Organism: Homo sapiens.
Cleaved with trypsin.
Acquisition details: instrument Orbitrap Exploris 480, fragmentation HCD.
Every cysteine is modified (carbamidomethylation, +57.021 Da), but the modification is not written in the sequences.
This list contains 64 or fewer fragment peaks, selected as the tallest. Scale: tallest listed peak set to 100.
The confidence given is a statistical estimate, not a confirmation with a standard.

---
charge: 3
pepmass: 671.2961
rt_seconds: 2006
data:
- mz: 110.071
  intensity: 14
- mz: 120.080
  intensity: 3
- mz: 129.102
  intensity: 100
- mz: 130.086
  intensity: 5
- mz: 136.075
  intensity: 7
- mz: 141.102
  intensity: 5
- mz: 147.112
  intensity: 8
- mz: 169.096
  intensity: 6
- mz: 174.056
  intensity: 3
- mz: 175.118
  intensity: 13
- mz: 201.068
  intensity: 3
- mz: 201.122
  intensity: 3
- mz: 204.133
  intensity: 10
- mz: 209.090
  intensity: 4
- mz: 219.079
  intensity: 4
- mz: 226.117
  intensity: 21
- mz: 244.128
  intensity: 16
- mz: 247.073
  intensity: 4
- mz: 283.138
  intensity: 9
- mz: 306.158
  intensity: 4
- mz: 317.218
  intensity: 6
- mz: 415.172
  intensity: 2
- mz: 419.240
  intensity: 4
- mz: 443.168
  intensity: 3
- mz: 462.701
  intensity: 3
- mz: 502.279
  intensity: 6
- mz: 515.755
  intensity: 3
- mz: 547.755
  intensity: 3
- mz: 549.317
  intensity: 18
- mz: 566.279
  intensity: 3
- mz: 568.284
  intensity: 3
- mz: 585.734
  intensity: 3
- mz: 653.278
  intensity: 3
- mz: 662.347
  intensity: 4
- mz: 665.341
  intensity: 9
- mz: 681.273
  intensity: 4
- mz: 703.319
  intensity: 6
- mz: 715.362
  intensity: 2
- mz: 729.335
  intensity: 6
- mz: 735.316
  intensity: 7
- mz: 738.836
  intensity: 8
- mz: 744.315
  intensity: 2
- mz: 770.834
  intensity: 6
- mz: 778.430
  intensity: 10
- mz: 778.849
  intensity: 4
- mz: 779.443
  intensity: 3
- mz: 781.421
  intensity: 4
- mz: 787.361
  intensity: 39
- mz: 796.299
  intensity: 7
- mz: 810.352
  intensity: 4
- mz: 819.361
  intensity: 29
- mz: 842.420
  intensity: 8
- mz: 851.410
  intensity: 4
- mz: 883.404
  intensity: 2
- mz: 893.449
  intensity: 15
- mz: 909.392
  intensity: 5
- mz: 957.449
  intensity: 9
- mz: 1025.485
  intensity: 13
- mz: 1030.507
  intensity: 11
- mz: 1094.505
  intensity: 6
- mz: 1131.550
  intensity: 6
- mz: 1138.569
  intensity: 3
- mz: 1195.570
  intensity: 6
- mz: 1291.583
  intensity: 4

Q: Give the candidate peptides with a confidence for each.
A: MDKPANCTHDLYM[+15.9949]IMR, 0.99

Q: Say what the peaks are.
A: 110.071 [H immonium] | 136.075 [Y immonium] | 175.118 [y(1)] | 219.079 [a(2)] | 247.073 [b(2)] | 283.138 [PAN internal] | 306.158 [y(2)] | 419.240 [y(3)] | 443.168 [PANC internal] | 502.279 [y(4)-CH4SO] | 515.755 [y(8)-CH4SO 2+] | 547.755 [y(8) 2+] | 566.279 [y(4)] | 585.734 [b(10) 2+] | 665.341 [y(5)-CH4SO] | 681.273 [PANCTH internal] | 703.319 [y(11)-CH4SO 2+] | 729.335 [y(5)] | 735.316 [y(11) 2+] | 738.836 [y(12)-CH4SO 2+] | 770.834 [y(12) 2+] | 787.361 [y(13)-CH4SO 2+] | 810.352 [y(13)-H2O 2+] | 819.361 [y(13) 2+] | 842.420 [y(6)] | 851.410 [y(14)-CH4SO 2+] | 883.404 [y(14) 2+] | 893.449 [y(7)-CH4SO] | 957.449 [y(7)] | 1030.507 [y(8)-CH4SO] | 1094.505 [y(8)] | 1131.550 [y(9)-CH4SO] | 1291.583 [y(10)-CH4SO]
Looks chimeric with: EDLRLPEGDLGK, 2+, precursor 671.35. Ions: 147.112 [y(1)] | 204.133 [y(2)] | 317.218 [y(3)] | 715.362 [y(7)] | 1025.485 [b(9)] | 1138.569 [b(10)]